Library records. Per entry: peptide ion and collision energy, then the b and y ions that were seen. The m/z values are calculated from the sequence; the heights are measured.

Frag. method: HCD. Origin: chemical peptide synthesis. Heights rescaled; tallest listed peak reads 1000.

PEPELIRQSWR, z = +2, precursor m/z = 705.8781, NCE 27
175.119 [100] <y(1)>,
227.103 [100] <b(2)>,
453.198 [10] <b(4)>,
479.783 [80] <y(7)++>,
566.282 [10] <b(5)>,
576.289 [20] <y(4)>,
592.830 [1000] <y(9)++>,
657.352 [30] <y(10)++>,
835.467 [20] <b(7)>,
1184.653 [10] <y(9)>,
1236.637 [50] <b(10)>

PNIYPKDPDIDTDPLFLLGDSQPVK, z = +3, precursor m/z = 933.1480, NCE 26
147.113 [100] <y(1)>,
212.103 [320] <b(2)>,
246.181 [20] <y(2)>,
325.187 [410] <b(3)>,
343.234 [410] <y(3)>,
471.293 [110] <y(4)>,
488.250 [360] <b(4)>,
520.756 [40] <b(9)++>,
558.325 [200] <y(5)>,
577.298 [40] <b(10)++>,
585.303 [30] <b(5)>,
634.812 [70] <b(11)++>,
657.377 [290] <y(12)++>,
673.352 [130] <y(6)>,
685.335 [50] <b(12)++>,
713.398 [20] <b(6)>,
714.890 [20] <y(13)++>,
730.373 [1000] <y(7)>,
742.849 [400] <b(13)++>,
791.375 [120] <b(14)++>,
828.425 [130] <b(7)>,
843.457 [650] <y(8)>,
847.917 [210] <b(15)++>,
921.451 [210] <b(16)++>,
956.541 [480] <y(9)>,
977.993 [120] <b(17)++>,
1034.536 [30] <b(18)++>,
1040.505 [70] <b(9)>,
1103.609 [390] <y(10)>,
1153.589 [70] <b(10)>,
1155.597 [60] <y(21)++>,
1216.694 [70] <y(11)>,
1237.129 [30] <y(22)++>,
1268.616 [70] <b(11)>,
1313.746 [310] <y(12)>,
1369.663 [40] <b(12)>,
1428.773 [60] <y(13)>,
1484.690 [270] <b(13)>,
1529.821 [20] <y(14)>,
1644.848 [10] <y(15)>,
1694.827 [20] <b(15)>

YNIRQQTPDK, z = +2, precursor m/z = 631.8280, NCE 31
147.113 [270] <y(1)>,
262.140 [90] <y(2)>,
278.114 [170] <b(2)>,
359.193 [1000] <y(3)>,
402.212 [30] <b(6)++>,
452.735 [80] <b(7)++>,
460.240 [110] <y(4)>,
493.275 [50] <y(8)++>,
547.299 [80] <b(4)>,
550.296 [80] <y(9)++>,
558.775 [30] <b(9)++>,
588.299 [40] <y(5)>,
675.357 [60] <b(5)>,
716.357 [30] <y(6)>,
803.416 [190] <b(6)>,
872.458 [60] <y(7)>,
904.464 [740] <b(7)>,
985.543 [60] <y(8)>,
1116.543 [280] <b(9)>

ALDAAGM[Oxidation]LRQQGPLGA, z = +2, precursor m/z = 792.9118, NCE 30
147.076 [40] <y(2)>,
185.128 [360] <b(2)>,
260.160 [60] <y(3)>,
300.155 [1000] <b(3)>,
357.213 [530] <y(4)>,
371.193 [420] <b(4)>,
414.235 [630] <y(5)>,
442.230 [200] <b(5)>,
499.251 [70] <b(6)>,
522.269 [10] <b(10)++>,
542.293 [80] <y(6)>,
572.301 [30] <y(11)++>,
586.298 [40] <b(11)++>,
607.819 [30] <y(12)++>,
614.809 [270] <b(12)++>,
643.338 [30] <y(13)++>,
646.286 [100] <b(7)>,
663.335 [130] <b(13)++>,
670.352 [80] <y(7)>,
719.877 [50] <b(14)++>,
748.388 [30] <b(15)++>,
759.371 [40] <b(8)>,
826.453 [320] <y(8)>,
915.472 [140] <b(9)>,
939.537 [210] <y(9)>,
1043.530 [120] <b(10)>,
1086.572 [90] <y(10)>,
1143.594 [580] <y(11)>,
1171.589 [330] <b(11)>,
1214.631 [260] <y(12)>,
1228.610 [360] <b(12)>,
1285.668 [80] <y(13)>,
1400.695 [110] <y(14)>